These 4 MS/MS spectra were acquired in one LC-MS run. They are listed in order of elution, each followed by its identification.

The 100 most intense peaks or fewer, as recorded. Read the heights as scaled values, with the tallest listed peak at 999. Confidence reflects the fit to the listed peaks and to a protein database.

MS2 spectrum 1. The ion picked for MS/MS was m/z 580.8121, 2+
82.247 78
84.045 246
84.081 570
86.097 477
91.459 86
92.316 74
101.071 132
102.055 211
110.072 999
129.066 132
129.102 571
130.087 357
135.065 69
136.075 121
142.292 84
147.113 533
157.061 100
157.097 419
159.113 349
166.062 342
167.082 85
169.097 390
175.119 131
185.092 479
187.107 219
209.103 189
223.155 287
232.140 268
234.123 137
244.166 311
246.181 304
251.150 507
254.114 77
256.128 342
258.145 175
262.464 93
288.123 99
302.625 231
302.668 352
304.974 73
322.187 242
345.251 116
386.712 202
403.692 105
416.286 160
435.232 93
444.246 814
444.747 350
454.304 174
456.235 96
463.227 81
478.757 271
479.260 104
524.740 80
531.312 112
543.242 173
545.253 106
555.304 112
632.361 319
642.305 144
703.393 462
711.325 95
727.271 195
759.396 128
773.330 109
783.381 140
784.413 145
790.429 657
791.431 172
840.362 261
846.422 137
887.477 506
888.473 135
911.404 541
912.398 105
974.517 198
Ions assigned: immonium K-NH3 84.081 | y1-H2O 129.102 | y1-NH3 130.087 | y1 147.113 | a2 159.113 | b2-H2O 169.097 | b2 187.107 | y2 246.181 | b3-H2O 256.128 | y3 345.251 | y8-H2O++ 386.712 | y4 416.286 | y9++ 444.246 | y9++ isotope 444.747 | y10-H2O++ 478.757 | y10-H2O++ isotope 479.260 | y5 531.312 | int(PSATDA) 543.242 | y6 632.361 | y7 703.393 | y8 790.429 | y8 isotope 791.431 | y9 887.477 | y9 isotope 888.473 | y10 974.517
Plausible peptides:
#1 VSSPSATDAVVK, firm
Monoisotopic mass: 1159.6085 Da
Source protein: Expressed conserved protein (EmuJ_000180300, A0A087W0I5)
Species: Echinococcus multilocularis

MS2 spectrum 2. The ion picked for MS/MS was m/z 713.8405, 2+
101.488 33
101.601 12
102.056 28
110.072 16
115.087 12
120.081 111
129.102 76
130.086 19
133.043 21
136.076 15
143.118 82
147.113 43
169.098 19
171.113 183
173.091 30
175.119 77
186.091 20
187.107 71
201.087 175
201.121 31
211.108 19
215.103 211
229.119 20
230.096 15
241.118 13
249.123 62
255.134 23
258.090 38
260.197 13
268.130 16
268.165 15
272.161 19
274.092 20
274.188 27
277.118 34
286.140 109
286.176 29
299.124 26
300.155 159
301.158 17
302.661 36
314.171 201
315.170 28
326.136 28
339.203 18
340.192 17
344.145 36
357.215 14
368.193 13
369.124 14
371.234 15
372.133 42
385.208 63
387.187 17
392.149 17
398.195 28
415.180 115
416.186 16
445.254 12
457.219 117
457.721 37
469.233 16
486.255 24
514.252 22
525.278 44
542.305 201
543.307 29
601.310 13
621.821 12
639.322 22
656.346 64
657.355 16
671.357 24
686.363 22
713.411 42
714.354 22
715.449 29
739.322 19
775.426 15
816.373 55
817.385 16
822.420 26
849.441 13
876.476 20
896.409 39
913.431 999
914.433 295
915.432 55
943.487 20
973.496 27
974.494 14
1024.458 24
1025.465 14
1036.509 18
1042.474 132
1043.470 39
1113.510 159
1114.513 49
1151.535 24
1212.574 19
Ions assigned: immonium E 102.056 | immonium C(cam) 133.043 | int(VA-CO) 143.118 | int(VA) 171.113 | int(AE-CO) 173.091 | y1 175.119 | a2 187.107 | int(AE) 201.087 | b2 215.103 | int(PC[Carbamidomethyl]-CO) 230.096 | int(PC[Carbamidomethyl]) 258.090 | y2 274.188 | int(DVA) 286.140 | a3 286.176 | int(VAE) 300.155 | int(VAE) isotope 301.158 | b3 314.171 | a4 357.215 | int(PGNV) 368.193 | int(PC[Carbamidomethyl]N) 372.133 | b4 385.208 | int(DVAE) 415.180 | int(DVAE) isotope 416.186 | y4 445.254 | y8++ 457.219 | y8++ isotope 457.721 | a5 486.255 | b5 514.252 | y5-NH3 525.278 | y5 542.305 | y5 isotope 543.307 | y6-NH3 639.322 | y6 656.346 | y6 isotope 657.355 | y7 816.373 | y8-NH3 896.409 | y8 913.431 | y8 isotope 914.433 | y8 2nd isotope 915.432 | y9-H2O 1024.458 | y9-H2O isotope 1025.465 | y9 1042.474 | y9 isotope 1043.470 | y10 1113.510 | y10 isotope 1114.513 | y11 1212.574
Plausible peptides:
#1 VDVAEPC[Carbamidomethyl]NPGNVR, firm
Monoisotopic mass: 1425.6671 Da
Source protein: Filamin (EmuJ_000716400, A0A068YBP2)
Species: Echinococcus multilocularis
Probable second peptide in the scan: FEDC[Carbamidomethyl]TSNNTVLK, 2+, precursor 714.33. Ions: y1 147.113 | y2 260.197 | b2 277.118 | y7 775.426 | y8 876.476 | y9 1036.509 | y10 1151.535

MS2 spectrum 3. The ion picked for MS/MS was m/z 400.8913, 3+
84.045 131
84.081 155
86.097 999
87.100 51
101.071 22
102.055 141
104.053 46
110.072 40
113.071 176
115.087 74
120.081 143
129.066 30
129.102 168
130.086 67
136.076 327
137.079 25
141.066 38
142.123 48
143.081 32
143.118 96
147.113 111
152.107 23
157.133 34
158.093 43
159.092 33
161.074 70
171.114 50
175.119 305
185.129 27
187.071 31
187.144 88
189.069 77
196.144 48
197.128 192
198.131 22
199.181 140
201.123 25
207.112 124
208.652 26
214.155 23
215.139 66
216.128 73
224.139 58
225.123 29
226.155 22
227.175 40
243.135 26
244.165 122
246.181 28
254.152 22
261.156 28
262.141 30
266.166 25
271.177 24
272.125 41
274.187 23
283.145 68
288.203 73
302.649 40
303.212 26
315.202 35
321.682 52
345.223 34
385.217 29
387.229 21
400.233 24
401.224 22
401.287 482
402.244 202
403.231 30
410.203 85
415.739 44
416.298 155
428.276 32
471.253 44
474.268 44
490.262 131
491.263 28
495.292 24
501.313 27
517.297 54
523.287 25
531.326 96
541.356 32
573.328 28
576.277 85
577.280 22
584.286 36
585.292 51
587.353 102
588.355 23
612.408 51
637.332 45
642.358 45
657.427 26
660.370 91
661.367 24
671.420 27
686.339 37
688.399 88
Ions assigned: immonium E-H2O 84.045 | immonium K-NH3 84.081 | immonium L/I 86.097 | immonium L/I isotope 87.100 | a1 101.071 | immonium E 102.055 | y1-H2O 129.102 | y1-NH3 130.086 | y1 147.113 | y3++ 208.652 | a2 214.155 | b2-H2O 224.139 | b2-NH3 225.123 | y4++ 266.166 | y2 303.212 | y5-H2O++ 321.682 | int(DIR) 385.217 | y6++ 387.229 | b4-H2O 410.203 | y7++ 415.739 | y3 416.298 | y8-H2O++ 471.253 | b5-H2O 523.287 | y4 531.326 | y5-H2O 642.358 | y5 660.370 | y5 isotope 661.367
Plausible peptides:
#1 QLEGLEDIRK, firm
Monoisotopic mass: 1199.6510 Da
Source protein: Myosin heavy chain non muscle (EmuJ_000479300, A0A068Y5H6)
Species: Echinococcus multilocularis

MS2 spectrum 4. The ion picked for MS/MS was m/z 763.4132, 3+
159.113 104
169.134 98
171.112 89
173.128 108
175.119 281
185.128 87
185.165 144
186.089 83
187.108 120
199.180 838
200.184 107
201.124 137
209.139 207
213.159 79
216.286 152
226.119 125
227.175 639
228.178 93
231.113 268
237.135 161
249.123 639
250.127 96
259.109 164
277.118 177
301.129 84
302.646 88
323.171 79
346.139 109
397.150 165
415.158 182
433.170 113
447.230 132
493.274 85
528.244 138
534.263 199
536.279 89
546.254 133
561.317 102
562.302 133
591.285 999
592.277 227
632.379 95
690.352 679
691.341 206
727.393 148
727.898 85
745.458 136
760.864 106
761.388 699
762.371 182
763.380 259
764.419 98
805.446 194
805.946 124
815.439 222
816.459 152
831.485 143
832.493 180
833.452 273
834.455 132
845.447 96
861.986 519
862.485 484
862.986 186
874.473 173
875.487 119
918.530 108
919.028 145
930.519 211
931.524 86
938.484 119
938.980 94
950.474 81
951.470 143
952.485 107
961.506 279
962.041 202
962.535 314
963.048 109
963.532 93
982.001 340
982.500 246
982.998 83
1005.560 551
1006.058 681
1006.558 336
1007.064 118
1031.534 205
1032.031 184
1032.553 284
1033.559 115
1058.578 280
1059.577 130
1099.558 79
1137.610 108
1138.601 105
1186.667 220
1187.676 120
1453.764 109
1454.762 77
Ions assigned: y1 175.119 | a2 199.180 | a2 isotope 200.184 | b2 227.175 | b2 isotope 228.178 | y4 561.317 | y15++ 845.447 | y8 930.519 | y8 isotope 931.524 | y17++ 938.484 | y17++ isotope 938.980 | y18++ 982.001 | y18++ isotope 982.500 | y18++ 2nd isotope 982.998 | y19++ 1031.534 | y19++ isotope 1032.031 | y9 1058.578 | y9 isotope 1059.577 | y10 1186.667 | y10 isotope 1187.676
Plausible peptides:
#1 LLVSGETSDSIKQNAALC[Carbamidomethyl]LLR, firm
Monoisotopic mass: 2287.2206 Da
Source protein: AP-2 complex subunit alpha (EmuJ_001050200, A0A068YKU8)
Species: Echinococcus multilocularis

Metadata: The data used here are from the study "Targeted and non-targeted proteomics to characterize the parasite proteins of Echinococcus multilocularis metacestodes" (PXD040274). Sample: Echinococcus multilocularis. Vesicle tissue lysed in 8 M urea, reduced, alkylated, short SDS-PAGE, lane cut into five slices, in-gel trypsin digestion; nanoLC C18 40-min gradient on Q Exactive, data-dependent top-10 label-free acquisition. The sample was digested using trypsin. These are HCD spectra.